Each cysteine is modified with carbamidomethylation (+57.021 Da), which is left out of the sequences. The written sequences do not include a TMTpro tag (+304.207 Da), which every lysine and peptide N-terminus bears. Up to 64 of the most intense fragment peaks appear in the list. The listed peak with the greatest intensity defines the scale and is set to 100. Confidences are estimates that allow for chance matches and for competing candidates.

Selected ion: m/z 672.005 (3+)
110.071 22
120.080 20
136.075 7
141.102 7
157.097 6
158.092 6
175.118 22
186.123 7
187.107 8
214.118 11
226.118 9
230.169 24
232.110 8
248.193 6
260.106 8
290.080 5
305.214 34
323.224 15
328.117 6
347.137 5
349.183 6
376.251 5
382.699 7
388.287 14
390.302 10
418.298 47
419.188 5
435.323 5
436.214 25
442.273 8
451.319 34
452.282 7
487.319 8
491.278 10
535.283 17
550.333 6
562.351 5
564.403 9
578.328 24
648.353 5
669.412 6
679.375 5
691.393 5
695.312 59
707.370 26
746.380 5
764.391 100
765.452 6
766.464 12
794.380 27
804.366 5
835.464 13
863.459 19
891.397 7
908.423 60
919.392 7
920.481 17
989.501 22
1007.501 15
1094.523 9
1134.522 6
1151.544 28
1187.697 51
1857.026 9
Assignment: LCEGVGSVNVCVSSSR
Assignment confidence: 0.99
Explained intensity: 67%; Residues whose order the peaks leave open: S7-V8
Identified fragments: [(175.118, "y1+"), (349.183, "y3+"), (436.214, "y4+"), (535.283, "y5+"), (695.312, "y6+"), (794.380, "y7+"), (908.423, "y8+"), (1094.523, "y10+"), (1151.544, "y11+"), (418.298, "b1+"), (578.328, "b2+"), (707.370, "b3+"), (764.391, "b4+"), (863.459, "b5+"), (920.481, "b6+"), (158.092, "y1-NH3+"), (419.188, "y4-NH3+"), (891.397, "y8-NH3+"), (1134.522, "y11-NH3+"), (746.380, "b4-H2O+"), (989.501, "b7-H2O+"), (390.302, "a1+"), (550.333, "a2+"), (679.375, "a3+"), (835.464, "a5+"), (1007.501, "parent++"), (157.097, "int GV"), (186.123, "int VN-CO"), (187.107, "int SV"), (214.118, "int VN"), (232.110, "int VC-CO"), (260.106, "int VC"), (290.080, "int CE"), (347.137, "int CVS"), (305.214, "cleaved tag")]

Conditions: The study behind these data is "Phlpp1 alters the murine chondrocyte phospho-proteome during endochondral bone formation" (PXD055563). organism=Mus musculus. Sample details: material: chondrocytes; extract: total protein (unenriched); fraction: 02. The protein sample was treated with trypsin for digestion. Instrument | Orbitrap Fusion Lumos.